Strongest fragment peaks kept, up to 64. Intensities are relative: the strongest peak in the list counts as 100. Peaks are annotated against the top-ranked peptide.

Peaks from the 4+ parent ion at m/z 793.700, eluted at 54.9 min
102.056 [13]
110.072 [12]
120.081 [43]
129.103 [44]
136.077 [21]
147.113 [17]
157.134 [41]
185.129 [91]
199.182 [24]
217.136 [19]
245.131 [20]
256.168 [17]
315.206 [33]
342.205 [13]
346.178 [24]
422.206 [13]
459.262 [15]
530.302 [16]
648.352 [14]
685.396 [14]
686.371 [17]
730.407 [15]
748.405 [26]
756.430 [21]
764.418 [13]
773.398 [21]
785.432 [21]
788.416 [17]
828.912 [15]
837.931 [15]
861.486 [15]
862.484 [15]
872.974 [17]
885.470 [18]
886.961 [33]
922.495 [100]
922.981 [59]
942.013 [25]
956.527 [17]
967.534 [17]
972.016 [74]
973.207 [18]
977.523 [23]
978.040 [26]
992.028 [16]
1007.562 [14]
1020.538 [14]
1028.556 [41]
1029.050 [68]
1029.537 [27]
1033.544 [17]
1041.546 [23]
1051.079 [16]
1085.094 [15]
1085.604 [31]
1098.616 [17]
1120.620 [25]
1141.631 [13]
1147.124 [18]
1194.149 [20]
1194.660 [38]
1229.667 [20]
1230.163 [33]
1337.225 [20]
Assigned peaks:
y1 +K	147.113
y3 +PA	315.206
y6 +EIQ	685.396
y7 +A	756.430
y15 2+	773.398
y17 2+ +VQ	886.961
y19 2+ +VA	972.016
y19 3+	648.352
y20 2+ +L	1028.556
y21 2+ +I	1085.094
y22 2+ +A	1120.620
y23 2+ +F	1194.149
y24 2+ +A	1229.667
b2 +IA	185.129
b3 +A	256.168
y1-H2O	129.103
y16-NH3 2+	828.912
a2	157.134
internal PFT	346.178
internal PFTL	459.262
internal PFTLA	530.302
imm. E	102.056
imm. H	110.072
imm. F	120.081
y20 2+ M+1	1029.050
y21 2+ M+1	1085.604
y23 2+ M+1	1194.660
y24 2+ M+1	1230.163
Putative peptide: IAAPFTLAFAILVAVQGHSHGNTVAEIQPAK [90%]
Modifications: none | Chemical formula: C146H231N39O40 | Calculated mass: 3170.7241 Da | Cleavages seen: 14 of 30 | Protein's organism: Nitratidesulfovibrio vulgaris | Neutral mass: 3170.771 Da | Stretches of unproven order: I1-A2, P4-L7, V13-A14, V15-Q16, G17-V24, E26-Q28, P29-A30

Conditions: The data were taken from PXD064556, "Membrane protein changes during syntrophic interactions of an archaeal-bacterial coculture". Species in the dataset: Nitratidesulfovibrio vulgaris str. Hildenborough and Methanococcus maripaludis S2. Recorded for this sample: material: whole cells; medium: CCMA medium, anaerobic, 37 °C; time: stationary phase. The enzyme used for digestion was trypsin. Instrument used: Orbitrap Exploris 480. Fragmentation used: HCD.